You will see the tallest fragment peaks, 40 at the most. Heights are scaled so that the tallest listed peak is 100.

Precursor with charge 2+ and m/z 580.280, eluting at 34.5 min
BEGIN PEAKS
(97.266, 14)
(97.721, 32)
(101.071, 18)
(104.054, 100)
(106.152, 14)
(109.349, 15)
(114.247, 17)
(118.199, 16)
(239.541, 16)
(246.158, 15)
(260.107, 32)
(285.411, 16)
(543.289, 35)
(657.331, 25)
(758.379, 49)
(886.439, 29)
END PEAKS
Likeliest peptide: AAMQTNPAEAR
Est. probability: 99%
Modified residues: none
Formula: C46H78N16O17S
Calculated monoisotopic mass: 1158.5452 Da
Share of listed intensity explained: 68%
Observed mass: 1158.545 Da
Assigned peaks: 246.158 = y2, 543.289 = y5, 657.331 = y6, 758.379 = y7, 886.439 = y8, 260.107 = int(MQ), 101.071 = immonium Q, 104.054 = immonium M

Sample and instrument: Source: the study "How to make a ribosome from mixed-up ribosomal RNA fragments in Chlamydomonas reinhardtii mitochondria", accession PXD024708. The sample was obtained from Chlamydomonas reinhardtii. The protease here was trypsin. Acquired on Q Exactive.